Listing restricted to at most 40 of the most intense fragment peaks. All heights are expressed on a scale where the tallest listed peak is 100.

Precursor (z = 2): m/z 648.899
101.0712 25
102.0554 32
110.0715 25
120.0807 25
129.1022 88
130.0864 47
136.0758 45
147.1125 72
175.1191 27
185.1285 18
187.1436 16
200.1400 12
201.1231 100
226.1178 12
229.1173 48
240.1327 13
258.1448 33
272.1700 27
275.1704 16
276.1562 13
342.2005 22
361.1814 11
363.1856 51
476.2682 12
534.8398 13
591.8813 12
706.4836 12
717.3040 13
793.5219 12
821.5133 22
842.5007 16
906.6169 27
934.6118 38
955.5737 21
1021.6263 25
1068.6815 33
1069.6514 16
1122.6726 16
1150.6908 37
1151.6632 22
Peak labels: y1 = 147.1125 | y2 = 276.1562 | y3 = 363.1856 | y4 = 476.2682 | y7 = 842.5007 | y9 = 1068.6815 | y9++ = 534.8398 | b2 = 229.1173 | b3 = 342.2005 | b7 = 821.5133 | b8 = 934.6118 | b9 = 1021.6263 | b10 = 1150.6908 | y1-H2O = 129.1022 | y1-NH3 = 130.0864 | y2-H2O = 258.1448 | a2 = 201.1231 | a7 = 793.5219 | imm. E = 102.0554
Best candidate: DIIIRPIISEK
Estimated probability: 99%
PTMs: none; Chemical formula: C59H105N15O17; Bond coverage: 7 of 10; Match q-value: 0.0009; Taxon: Pseudoramibacter alactolyticus; Neutral mass: 1295.783 Da; Order not shown by the fragments: D1-I2, R5-I7

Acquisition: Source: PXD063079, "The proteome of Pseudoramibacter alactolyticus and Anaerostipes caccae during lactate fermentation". Organisms in this study: Anaerostipes caccae and Pseudoramibacter alactolyticus. The sample: material: cells; time: mid-exponential phase. The peptides come from proteins digested with trypsin. Setup: Q Exactive, HCD.